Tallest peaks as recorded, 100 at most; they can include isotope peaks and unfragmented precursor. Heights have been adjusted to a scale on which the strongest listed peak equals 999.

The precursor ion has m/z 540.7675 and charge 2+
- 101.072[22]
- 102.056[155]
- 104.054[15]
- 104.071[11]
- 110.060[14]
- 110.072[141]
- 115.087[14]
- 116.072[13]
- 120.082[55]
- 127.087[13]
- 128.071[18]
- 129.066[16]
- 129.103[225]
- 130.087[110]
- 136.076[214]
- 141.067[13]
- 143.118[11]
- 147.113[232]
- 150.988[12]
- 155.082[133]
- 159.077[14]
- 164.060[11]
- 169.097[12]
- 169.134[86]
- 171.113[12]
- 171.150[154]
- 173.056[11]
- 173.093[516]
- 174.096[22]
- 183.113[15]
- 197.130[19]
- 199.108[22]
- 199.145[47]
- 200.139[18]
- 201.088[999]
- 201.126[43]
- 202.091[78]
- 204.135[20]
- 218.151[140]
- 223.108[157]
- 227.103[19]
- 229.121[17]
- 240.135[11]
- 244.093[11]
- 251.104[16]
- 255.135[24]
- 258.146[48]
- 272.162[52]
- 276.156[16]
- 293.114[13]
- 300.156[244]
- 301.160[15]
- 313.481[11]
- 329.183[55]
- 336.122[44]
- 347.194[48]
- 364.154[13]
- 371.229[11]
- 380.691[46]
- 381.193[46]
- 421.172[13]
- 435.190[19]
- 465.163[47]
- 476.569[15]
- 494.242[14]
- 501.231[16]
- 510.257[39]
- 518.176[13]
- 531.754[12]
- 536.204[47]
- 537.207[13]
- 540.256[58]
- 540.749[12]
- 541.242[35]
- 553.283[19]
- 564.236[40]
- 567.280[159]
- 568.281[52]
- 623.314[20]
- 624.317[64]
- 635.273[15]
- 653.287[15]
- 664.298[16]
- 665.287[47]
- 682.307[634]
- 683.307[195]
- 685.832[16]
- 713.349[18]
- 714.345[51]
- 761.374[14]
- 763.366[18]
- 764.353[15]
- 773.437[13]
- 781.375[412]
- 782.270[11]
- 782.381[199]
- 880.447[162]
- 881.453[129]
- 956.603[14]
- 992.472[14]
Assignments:
E immonium 102.056
y1-H2O+ 129.103
y1-NH3+ 130.087
Y immonium 136.076
y1+ 147.113
VV-CO internal 171.150
N(+0.98)G internal 173.056
a2+ 173.093
a2+ iso1 174.096
VV internal 199.145
y2-H2O+ 200.139
b2+ 201.088
y2-NH3+ 201.126
b2+ iso1 202.091
y2+ 218.151
EV internal 229.121
a3+ 272.162
YE internal 293.114
b3+ 300.156
b3+ iso1 301.160
y3-H2O+ 329.183
N(+0.98)GY internal 336.122
y3+ 347.194
YEA internal 364.154
GYEA internal 421.172
VN(+0.98)GY internal 435.190
N(+0.98)GYE internal 465.163
y4+ 510.257
y5+ 567.280
y5+ iso1 568.281
y6-H2O+ 664.298
y6-NH3+ 665.287
y6+ 682.307
y6+ iso1 683.307
y7-H2O+ 763.366
y7-NH3+ 764.353
y7+ 781.375
y7+ iso1 782.381
y8+ 880.447
y8+ iso1 881.453
Likeliest peptide: AEVVN(+0.98)GYEAK
Probability correct: 99%
Matched intensity: 77% | Bonds covered: 8 of 9 | Protein match: Ankyrin repeat domain-containing protein 13A (ANKRD13A, Q8IZ07) | Protein positions: 258-267 | Order not shown by the fragments: A1-E2

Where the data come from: Species of origin: Homo sapiens. Sample conditions: method: Q Exactive, LC-MS/MS. Digestion: trypsin. MS2 fragmentation method: HCD.